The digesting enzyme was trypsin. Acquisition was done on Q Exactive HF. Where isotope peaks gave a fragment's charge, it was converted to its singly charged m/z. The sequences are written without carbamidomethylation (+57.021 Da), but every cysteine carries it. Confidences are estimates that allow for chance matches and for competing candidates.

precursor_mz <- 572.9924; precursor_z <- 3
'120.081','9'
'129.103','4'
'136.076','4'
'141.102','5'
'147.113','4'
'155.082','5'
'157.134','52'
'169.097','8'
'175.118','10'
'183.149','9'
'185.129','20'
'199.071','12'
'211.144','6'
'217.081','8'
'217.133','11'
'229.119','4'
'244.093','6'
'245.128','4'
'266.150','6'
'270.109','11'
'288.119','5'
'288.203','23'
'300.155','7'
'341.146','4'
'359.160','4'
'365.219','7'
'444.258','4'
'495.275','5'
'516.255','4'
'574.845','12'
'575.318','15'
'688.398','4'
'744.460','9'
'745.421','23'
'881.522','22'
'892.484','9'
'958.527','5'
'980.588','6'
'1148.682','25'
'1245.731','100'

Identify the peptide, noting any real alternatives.
1) ALDTAPPAVHTLLEIR (very high, 99%)

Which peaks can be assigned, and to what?
141.10 → internal AP-CO
157.13 → a2
169.10 → internal AP
175.12 → y1
185.13 → b2
199.07 → internal DT-H2O
217.08 → internal DT
229.12 → internal LD
266.15 → internal APP
270.11 → internal DTA-H2O
288.12 → internal DTA
288.20 → y2
300.16 → b3
365.22 → internal PPAV
574.85 → y10²⁺
744.46 → y6
881.52 → y7
980.59 → y8
1148.68 → y10
1245.73 → y11

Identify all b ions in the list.
b2 and b3.

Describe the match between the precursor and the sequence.
theoretical_mz=572.9929; error=-1.0 ppm.

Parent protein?
L-lactate dehydrogenase (cytochrome) (BJF96_g4842, A0A2J8FT97), residues 373 to 388.

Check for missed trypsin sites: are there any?
None were missed.